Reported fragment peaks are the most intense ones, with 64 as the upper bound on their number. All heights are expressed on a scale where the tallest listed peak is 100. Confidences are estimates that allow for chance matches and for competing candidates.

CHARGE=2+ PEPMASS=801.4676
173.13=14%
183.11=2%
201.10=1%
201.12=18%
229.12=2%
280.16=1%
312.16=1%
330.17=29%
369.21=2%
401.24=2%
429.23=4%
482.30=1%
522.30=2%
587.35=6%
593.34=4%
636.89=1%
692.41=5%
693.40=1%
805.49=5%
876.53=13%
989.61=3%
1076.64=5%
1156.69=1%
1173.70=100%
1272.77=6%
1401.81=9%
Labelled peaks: 173.13 a2, 183.11 b2-H2O, 201.12 b2, 229.12 internal VE, 312.16 b3-H2O, 330.17 b3, 369.21 internal PSIA, 401.24 a4, 429.23 b4, 482.30 internal PSIAL, 522.30 y4, 587.35 y11++, 593.34 y5, 636.89 y12++, 692.41 y6, 805.49 y7, 876.53 y8, 989.61 y9, 1076.64 y10, 1173.70 y11, 1272.77 y12, 1401.81 y13
Proposed sequence: TVEVPSIALVAAYLR (confidence 99%)
Molecular formula: C74H124N18O21
Calculated mass: 1600.9188 Da
Error: +1.1 ppm
Matched intensity: 98%
Taxon: Ferrimicrobium acidiphilum
Precursor neutral mass: 1600.921 Da

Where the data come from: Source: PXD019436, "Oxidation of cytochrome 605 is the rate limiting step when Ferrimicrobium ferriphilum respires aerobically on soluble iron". Taxon: Ferrimicrobium acidiphilum DSM 19497. The sample: strain: DSM 19497; material: cells. Protease: trypsin. Fragment spectra were generated by HCD and measured on Orbitrap Fusion.